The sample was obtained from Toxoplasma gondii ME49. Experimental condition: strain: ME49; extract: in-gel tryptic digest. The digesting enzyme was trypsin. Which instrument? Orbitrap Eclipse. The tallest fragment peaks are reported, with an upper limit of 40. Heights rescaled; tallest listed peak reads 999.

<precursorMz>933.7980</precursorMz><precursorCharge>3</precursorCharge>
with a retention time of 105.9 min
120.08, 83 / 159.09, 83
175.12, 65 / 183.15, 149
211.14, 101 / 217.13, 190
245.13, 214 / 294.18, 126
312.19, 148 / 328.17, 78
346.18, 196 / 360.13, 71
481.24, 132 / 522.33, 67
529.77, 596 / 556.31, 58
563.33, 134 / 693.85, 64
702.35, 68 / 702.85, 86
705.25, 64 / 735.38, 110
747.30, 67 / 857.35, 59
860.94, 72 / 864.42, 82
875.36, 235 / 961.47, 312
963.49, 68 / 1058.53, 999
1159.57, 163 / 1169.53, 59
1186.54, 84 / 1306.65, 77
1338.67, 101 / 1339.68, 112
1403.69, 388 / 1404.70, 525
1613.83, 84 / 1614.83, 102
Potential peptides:
- AVTDEC(cam)AQPLTPLPFTPPEGDQLFR, 99%
Mods: carbamidomethylation on C6; Formula: C125H191N31O40S; Calculated monoisotopic mass: 2798.3585 Da; Bonds covered: 12 of 24; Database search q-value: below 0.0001; Protein match: SAC1 phosphoinositide phosphatase, putative (TGME49_316230, S8EX57); Organism: Toxoplasma gondii; Observed mass: 2798.372 Da; Order not fixed by the main ion series: A1-A7, P9-T11, P12-L13, G20-D21, Q22-F24
Fragment annotation: y1 at 175.12, y4 at 563.33, y6 at 735.38, y7 at 864.42, y8 at 961.47, y8++ at 481.24, y9 at 1058.53, y9++ at 529.77, y10 at 1159.57, y11 at 1306.65, y12 at 1403.69, y12++ at 702.35, y14 at 1613.83, b7 at 747.30, b8 at 875.36, b11 at 1186.54, b8-H2O at 857.35, int PL-CO at 183.15, int PL at 211.14, int PF-CO at 217.13, int PF at 245.13, int PLT-H2O at 294.18, int PLT at 312.19, int PFT-H2O at 328.17, int PFT at 346.18, int C(cam)AQ at 360.13, int PLTPL at 522.33, int PLPFT at 556.31, immonium F at 120.08, y12++ iso1 at 702.85, y12 iso1 at 1404.70, y14 iso1 at 1614.83